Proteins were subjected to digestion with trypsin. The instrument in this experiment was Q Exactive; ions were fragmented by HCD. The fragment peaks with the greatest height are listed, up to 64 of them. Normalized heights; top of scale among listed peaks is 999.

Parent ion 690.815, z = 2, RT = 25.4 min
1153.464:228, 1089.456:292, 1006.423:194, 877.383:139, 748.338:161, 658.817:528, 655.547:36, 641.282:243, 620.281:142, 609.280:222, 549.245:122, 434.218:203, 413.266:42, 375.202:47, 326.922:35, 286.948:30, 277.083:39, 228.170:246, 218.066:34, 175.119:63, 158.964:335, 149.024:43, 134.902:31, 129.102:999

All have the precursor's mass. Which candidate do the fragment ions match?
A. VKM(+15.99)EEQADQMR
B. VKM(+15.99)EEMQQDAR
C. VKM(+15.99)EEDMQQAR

Answer A: VKM(+15.99)EEQADQMR.

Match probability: 99%
Ion assignments: y1 175.119, b2 228.170, internal M(+15.99)E 277.083, b3 375.202, y3 434.218, y4 549.245, y10-CH4SO 2+ 609.280, y5 620.281, y10 2+ 641.282, precursor-CH4SO 2+ 658.817, y6 748.338, y7 877.383, y8 1006.423, y9-CH4SO 1089.456, y9 1153.464